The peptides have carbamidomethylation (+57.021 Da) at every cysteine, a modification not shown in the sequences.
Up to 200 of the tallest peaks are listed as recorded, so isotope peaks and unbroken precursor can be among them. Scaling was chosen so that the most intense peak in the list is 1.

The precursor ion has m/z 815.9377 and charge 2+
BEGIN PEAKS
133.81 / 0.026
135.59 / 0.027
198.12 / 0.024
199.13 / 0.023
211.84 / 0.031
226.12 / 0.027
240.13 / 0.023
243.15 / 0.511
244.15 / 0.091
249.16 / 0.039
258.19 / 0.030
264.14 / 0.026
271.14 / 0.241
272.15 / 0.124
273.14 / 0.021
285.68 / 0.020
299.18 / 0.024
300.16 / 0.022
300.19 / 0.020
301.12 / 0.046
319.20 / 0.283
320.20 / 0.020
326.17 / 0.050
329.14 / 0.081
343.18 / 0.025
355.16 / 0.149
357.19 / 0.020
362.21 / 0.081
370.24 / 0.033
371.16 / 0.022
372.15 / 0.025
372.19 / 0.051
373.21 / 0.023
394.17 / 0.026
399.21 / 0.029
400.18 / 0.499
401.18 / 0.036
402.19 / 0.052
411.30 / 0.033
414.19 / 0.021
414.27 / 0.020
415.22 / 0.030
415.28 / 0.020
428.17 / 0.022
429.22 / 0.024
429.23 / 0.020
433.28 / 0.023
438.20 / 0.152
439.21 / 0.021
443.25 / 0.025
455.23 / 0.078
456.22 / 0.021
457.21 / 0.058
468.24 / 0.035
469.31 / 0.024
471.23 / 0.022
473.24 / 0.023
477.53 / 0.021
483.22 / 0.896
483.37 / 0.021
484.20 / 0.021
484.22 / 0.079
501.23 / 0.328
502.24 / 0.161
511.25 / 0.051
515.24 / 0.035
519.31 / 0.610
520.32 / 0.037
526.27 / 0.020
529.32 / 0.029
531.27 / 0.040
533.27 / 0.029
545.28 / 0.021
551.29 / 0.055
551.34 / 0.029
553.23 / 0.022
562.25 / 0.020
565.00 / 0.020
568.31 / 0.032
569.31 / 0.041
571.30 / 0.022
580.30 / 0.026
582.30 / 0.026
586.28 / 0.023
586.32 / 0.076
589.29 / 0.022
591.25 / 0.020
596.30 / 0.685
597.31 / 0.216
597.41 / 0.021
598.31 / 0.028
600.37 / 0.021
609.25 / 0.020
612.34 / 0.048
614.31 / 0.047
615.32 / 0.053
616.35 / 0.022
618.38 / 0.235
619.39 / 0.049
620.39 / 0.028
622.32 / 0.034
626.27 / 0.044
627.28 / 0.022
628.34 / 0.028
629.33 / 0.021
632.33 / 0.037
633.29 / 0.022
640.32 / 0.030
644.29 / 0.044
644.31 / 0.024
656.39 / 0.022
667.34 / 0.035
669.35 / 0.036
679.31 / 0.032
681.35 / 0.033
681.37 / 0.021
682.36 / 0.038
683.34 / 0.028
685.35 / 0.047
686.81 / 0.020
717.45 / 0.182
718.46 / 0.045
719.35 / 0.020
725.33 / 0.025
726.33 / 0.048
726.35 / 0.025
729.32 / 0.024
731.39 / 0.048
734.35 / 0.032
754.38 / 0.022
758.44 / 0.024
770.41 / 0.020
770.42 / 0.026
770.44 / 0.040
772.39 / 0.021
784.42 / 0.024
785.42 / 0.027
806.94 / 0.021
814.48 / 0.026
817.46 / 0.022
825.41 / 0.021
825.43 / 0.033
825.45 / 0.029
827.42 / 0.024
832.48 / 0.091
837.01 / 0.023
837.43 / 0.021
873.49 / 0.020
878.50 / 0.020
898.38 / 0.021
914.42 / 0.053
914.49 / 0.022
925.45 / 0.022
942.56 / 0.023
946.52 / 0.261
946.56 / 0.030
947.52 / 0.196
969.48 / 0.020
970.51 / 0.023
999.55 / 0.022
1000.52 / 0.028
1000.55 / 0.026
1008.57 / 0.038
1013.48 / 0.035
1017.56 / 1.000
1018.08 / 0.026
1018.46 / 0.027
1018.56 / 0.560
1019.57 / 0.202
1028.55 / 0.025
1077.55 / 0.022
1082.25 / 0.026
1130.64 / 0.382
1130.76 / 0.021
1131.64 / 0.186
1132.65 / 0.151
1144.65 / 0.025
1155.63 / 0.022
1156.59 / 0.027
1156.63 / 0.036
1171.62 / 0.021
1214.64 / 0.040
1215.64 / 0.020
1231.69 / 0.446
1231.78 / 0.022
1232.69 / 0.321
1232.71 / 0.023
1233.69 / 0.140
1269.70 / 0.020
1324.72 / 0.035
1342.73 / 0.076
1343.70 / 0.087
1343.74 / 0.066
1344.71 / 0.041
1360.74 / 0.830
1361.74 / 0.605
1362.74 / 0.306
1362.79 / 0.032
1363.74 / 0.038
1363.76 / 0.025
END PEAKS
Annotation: none made
Best candidate: not identified

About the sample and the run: The origin of the sample is Homo sapiens. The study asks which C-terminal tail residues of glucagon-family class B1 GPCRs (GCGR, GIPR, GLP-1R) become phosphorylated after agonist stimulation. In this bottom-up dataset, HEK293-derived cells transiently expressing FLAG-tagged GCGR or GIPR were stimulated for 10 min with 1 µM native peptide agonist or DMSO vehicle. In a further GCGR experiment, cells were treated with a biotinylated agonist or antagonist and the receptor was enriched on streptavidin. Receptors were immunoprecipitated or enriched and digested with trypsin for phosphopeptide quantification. The sample: strain: FreeStyle 293-F; material: cells; treatment: vehicle (DMSO); time: 10 min. Protease for the digest: trypsin.